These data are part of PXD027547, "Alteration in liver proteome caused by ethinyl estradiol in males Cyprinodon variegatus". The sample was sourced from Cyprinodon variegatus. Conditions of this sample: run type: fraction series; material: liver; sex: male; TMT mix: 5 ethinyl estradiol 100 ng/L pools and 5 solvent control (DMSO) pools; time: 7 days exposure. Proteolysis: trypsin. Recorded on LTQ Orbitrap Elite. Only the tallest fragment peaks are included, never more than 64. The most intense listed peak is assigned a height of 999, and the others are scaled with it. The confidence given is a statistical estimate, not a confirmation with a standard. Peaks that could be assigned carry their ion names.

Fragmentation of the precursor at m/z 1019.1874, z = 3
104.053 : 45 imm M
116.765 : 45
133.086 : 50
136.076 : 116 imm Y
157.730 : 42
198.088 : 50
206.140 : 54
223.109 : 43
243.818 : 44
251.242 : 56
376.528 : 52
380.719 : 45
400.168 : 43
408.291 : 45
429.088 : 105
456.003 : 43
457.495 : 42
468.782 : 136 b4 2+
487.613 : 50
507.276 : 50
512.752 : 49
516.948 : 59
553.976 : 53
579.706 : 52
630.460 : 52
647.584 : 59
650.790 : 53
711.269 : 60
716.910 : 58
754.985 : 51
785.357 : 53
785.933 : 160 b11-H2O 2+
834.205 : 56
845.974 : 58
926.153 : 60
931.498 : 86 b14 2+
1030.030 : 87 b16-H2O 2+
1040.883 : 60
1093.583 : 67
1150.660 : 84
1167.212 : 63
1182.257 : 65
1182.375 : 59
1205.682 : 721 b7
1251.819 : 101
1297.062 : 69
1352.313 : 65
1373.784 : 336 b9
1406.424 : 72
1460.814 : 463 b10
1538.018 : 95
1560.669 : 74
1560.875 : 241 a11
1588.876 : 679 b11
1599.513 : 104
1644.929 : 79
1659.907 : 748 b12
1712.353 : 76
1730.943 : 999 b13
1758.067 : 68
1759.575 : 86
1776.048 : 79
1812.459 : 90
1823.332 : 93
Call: [TMT6plex]-GEYK[TMT6plex]PATPASQAAMQSLYTASYVY, 0.90
Modifications: a TMT 6/10/11-plex tag on the N-terminus and a TMT 6/10/11-plex tag on K4 | Formula: C133[13C]8H213N29[15N]2O42S | Theoretical neutral mass: 3054.5414 Da | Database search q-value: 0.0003 | Measured neutral mass: 3054.540 Da | Order not shown by the fragments: G1-K4, P5-T7, P8-A9, Q15-Y24